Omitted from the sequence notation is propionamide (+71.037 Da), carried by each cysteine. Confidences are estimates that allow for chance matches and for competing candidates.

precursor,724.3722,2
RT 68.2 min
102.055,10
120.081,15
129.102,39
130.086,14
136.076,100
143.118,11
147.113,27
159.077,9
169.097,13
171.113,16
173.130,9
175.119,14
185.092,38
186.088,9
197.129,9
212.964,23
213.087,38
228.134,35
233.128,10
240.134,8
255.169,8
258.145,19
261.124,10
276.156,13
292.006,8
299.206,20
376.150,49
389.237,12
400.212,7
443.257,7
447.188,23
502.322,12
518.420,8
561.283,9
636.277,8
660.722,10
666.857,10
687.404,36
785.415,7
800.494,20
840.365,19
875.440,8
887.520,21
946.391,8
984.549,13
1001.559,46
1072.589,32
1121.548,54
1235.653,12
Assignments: y1 +K 147.113 | y2 +E 276.156 | y3 +I 389.237 | y4 +L 502.322 | y6 +GQ 687.404 | y7 +L 800.494 | y8 +S 887.520 | y9 +N 1001.559 | y10 +A 1072.589 | y11 +Y 1235.653 | y12++ +P 666.857 | b2 +DP 213.087 | b3 +Y 376.150 | b4 +A 447.188 | y1-H2O 129.102 | y1-NH3 130.086 | y2-H2O 258.145 | y9-NH3 984.549 | a2 185.092 | int. LG-CO 143.118 | int. LG 171.113 | int. AN 186.088 | int. PY-CO 233.128 | int. PY 261.124 | imm E 102.055 | imm Y 136.076
Candidates, best first:
- DPYANSLGQLIEK - confident
Calculated monoisotopic mass: 1446.7355 Da
Matched intensity: 67%
Bond coverage: 11 of 12
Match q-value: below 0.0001
Protein: Target of myb1 like 1 membrane trafficking protein (TOM1L1, F1MY58)
Position in protein: 149-161
Species: Bos taurus
Neutral mass: 1446.730 Da
Order not fixed by the main ion series: G8-Q9

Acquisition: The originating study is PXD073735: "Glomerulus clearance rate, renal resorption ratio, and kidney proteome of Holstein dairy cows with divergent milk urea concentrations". In terms of species, the sample is from Bos taurus. Peptides were generated by digestion with trypsin. Recorded on Q Exactive HF.